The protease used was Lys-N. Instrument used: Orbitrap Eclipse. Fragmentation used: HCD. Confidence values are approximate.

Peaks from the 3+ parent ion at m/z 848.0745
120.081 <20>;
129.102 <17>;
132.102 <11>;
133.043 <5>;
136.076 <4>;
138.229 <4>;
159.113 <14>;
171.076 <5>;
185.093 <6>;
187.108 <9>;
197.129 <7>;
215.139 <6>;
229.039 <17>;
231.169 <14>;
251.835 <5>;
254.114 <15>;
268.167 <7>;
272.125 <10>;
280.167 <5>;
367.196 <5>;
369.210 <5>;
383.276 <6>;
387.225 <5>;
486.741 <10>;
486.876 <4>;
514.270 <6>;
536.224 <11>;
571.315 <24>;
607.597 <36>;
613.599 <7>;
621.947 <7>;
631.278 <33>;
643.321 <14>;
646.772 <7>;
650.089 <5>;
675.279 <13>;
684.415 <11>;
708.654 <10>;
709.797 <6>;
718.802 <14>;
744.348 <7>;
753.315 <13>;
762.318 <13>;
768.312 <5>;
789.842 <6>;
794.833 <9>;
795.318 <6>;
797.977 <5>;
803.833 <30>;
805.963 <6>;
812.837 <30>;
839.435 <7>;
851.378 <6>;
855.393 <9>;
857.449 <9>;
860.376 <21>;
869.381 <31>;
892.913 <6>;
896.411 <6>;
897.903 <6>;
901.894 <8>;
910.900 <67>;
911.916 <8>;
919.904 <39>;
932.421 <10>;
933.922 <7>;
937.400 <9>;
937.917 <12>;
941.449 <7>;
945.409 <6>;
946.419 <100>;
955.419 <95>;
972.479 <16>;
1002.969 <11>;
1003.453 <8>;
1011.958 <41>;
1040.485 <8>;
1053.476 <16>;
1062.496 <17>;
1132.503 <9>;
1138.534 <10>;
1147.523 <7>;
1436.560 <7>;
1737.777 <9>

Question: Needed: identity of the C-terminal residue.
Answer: Residue: leucine or isoleucine (L/I).

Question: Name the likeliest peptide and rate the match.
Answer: KTFHETLDC[+57.0215]C[+57.0215]GSSTLTALTTSVL (0.99)

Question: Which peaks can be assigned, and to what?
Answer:
b17-H2O(2+): 946.42
b17(2+): 955.42
b16-H2O(2+): 910.90
b18(2+): 1011.96
b16(2+): 919.90
b15(2+): 869.38
b14-H2O(2+): 803.83
b14(2+): 812.84
b15-H2O(2+): 860.38
imm(F): 120.08
b19(2+): 1062.50
b8: 972.48
b19-H2O(2+): 1053.48
b12(2+): 718.80
b5: 643.32
SV-CO internal: 159.11
y2: 231.17
b11(2+): 675.28
b13-H2O(2+): 753.32
b13(2+): 762.32
b18-H2O(2+): 1002.97
y1: 132.10
b8(2+): 486.74
b9: 1132.50
b7: 857.45
b15: 1737.78
SV internal: 187.11
b18-NH3(2+): 1003.45
TL-H2O internal: 197.13
b21-H2O(2+): 1147.52
b7-H2O: 839.44
b10(2+): 646.77
b4: 514.27
b12-H2O(2+): 709.80
TL internal: 215.14
TLTA internal: 387.23
imm(C(cam)): 133.04

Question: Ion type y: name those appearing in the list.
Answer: y1 and y2.

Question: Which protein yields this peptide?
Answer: CD81 antigen (CD81, P60033), residues 148 to 170.